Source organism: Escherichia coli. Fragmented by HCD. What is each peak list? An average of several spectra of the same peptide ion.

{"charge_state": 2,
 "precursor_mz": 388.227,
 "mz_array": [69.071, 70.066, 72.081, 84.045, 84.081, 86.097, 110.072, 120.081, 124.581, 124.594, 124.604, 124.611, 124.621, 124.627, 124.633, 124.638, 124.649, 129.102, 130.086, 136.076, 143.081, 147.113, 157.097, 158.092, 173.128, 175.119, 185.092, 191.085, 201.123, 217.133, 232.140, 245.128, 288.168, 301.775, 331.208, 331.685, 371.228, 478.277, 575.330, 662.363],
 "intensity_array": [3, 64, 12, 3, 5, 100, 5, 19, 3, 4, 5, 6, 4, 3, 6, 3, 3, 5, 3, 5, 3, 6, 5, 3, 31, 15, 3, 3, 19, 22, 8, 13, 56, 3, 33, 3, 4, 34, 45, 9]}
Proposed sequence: ISPFVGR
Certainty: almost certain
Matched intensity: 86%
Fragment annotation:
| m/z | ion |
|---|---|
| 70.066 | Imm-P |
| 72.081 | Imm-V |
| 86.097 | Imm-L/I |
| 120.081 | Imm-F |
| 129.102 | internal-VG-CO |
| 157.097 | internal-VG |
| 158.092 | y1-NH3 |
| 173.128 | a2 |
| 175.119 | y1 |
| 185.092 | internal-SP |
| 201.123 | b2 |
| 217.133 | internal-PF-CO |
| 232.140 | y2 |
| 245.128 | internal-PF |
| 288.168 | y5++ |
| 331.208 | y3 |
| 331.685 | y6++ |
| 478.277 | y4 |
| 575.330 | y5 |
| 662.363 | y6 |